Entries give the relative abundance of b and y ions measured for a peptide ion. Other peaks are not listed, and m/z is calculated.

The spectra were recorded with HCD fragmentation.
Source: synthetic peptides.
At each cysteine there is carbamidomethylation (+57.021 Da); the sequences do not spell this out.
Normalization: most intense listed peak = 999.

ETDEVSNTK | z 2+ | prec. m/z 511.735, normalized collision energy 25
147.113:57 y1; 231.098:61 b2; 248.160:81 y2; 362.203:66 y3
447.214:50 y8++; 449.235:999 y4; 548.304:432 y5; 677.346:86 y6
792.373:319 y7

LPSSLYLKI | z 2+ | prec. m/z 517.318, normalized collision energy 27
132.102:33 y1; 211.144:86 b2; 260.197:91 y2; 298.176:17 b3
325.218:2 y5++; 368.734:1 y6++; 373.281:27 y3; 385.208:25 b4
412.250:3 y7++; 451.771:56 b8++; 460.776:999 y8++; 498.292:17 b5
536.344:43 y4; 649.428:23 y5; 661.356:100 b6; 736.460:51 y6
774.440:49 b7; 823.492:197 y7; 902.535:22 b8; 920.545:167 y8

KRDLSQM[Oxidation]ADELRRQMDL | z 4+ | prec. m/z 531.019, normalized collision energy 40
132.102:935 y1; 200.619:208 b3++; 247.129:240 y2; 257.161:129 b4++
285.203:164 b2; 300.677:144 b5++; 364.706:103 b6++; 400.230:501 b3
409.719:449 y6++; 438.224:45 b7++; 466.261:694 y7++; 473.742:95 b8++
487.249:195 b12+++; 513.314:216 b4; 530.782:739 y8++; 588.296:387 y9++
595.777:64 b10++; 600.346:122 b5; 623.814:999 y10++; 652.319:174 b11++
662.329:93 y5; 697.332:163 y11++; 728.405:201 b6; 730.370:80 b12++